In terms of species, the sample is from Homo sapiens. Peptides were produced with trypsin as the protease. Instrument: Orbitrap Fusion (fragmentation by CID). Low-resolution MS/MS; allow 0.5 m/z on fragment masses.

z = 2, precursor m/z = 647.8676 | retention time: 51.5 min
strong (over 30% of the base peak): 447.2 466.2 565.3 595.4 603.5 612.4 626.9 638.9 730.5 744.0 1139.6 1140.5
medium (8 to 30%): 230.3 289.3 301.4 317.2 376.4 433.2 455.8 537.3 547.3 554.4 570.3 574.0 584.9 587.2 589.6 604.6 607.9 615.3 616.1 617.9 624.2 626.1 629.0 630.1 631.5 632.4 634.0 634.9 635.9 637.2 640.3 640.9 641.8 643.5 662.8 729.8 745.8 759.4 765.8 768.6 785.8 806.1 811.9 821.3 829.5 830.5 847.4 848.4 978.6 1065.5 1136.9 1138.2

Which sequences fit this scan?
(+229.16)-SC(+45.99)VSPVK(+229.16)A
ID confidence: confident, 98%

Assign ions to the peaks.
289.3 [a1] | 317.2 [b1] | 447.2 [y2] | 466.2 [b2] | 537.3 [a3] | 547.3 [b3-H2O] | 565.3 [b3] | 603.5 [b7²⁺] | 638.9 [precursor-H2O²⁺] | 643.5 [y4] | 730.5 [y5] | 829.5 [y6] | 848.4 [b6] | 978.6 [y7]